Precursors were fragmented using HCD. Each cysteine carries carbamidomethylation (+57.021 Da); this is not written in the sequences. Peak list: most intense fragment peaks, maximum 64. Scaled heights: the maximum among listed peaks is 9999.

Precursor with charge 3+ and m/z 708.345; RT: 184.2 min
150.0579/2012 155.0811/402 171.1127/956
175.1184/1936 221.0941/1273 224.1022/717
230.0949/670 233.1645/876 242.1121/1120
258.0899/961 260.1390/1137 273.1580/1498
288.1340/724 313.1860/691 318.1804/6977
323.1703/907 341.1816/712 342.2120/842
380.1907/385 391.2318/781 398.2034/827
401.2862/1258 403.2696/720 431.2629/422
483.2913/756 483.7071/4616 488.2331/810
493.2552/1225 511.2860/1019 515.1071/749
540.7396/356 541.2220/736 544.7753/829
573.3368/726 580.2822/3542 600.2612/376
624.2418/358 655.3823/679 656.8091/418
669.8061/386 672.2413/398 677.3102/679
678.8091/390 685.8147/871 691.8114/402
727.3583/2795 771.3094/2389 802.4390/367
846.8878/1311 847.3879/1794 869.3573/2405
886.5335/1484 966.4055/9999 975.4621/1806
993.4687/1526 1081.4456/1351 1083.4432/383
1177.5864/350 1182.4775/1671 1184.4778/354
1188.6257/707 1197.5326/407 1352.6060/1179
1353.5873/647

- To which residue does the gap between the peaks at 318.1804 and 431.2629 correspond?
  A residue mass of 113.0841, that of leucine or isoleucine (L/I), matches the observed gap of 113.0825.

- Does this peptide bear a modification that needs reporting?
  No, there is none to report.

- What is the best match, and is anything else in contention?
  {"GLFLPGSVGITDPCESGNFR": 0.99}

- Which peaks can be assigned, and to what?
  int(PG) at 155.08; b2 at 171.11; y1 at 175.12; int(PGS-H2O) at 224.10; int(PC-CO) at 230.09; int(PGS) at 242.11; int(PC) at 258.09; b3 at 318.18; int(PGSV) at 341.18; int(PGSVG) at 398.20; a4 at 403.27; b4 at 431.26; y8^2+ at 483.71; y4 at 493.26; int(PGSVGI) at 511.29; y9^2+ at 541.22; y5 at 580.28; y16^2+ at 846.89; y16^2+ iso1 at 847.39; y7 at 869.36; y8 at 966.41; y9 at 1081.45; y10 at 1182.48; y12 at 1352.61

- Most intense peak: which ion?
  mz=966.4055; ion=y8; description=the last 8 residues (PCESGNFR), charge 1+

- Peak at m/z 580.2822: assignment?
  What appears at m/z 580.2822 is y5, namely the last 5 residues (SGNFR), charge 1+.